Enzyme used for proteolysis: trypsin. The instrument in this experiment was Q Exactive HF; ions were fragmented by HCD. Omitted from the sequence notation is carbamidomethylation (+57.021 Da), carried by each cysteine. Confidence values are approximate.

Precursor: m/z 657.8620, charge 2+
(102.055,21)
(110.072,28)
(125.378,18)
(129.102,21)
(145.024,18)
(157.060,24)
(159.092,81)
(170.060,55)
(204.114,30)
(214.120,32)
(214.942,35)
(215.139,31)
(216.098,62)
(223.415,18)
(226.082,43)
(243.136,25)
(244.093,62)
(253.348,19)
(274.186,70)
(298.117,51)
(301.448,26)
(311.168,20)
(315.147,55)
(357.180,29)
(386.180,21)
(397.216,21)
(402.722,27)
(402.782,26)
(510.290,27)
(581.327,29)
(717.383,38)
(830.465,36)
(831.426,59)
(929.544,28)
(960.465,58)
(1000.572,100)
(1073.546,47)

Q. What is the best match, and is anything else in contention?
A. WQAVLVQTDVR (prob. 99%)

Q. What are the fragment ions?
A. {"y2": 274.186, "y6": 717.383, "y7": 830.465, "y8": 929.544, "y9": 1000.572, "b2": 315.147, "b3": 386.180, "b2-NH3": 298.117, "imm(W)": 159.092}

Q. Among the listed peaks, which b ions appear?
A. b2 and b3.

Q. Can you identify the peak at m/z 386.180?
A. Peak at m/z 386.180, assigned b3: the first 3 residues (WQA), charge 1+.

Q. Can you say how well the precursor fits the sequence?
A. Using the theoretical m/z of 657.8619, one obtains an error of +0.2 ppm.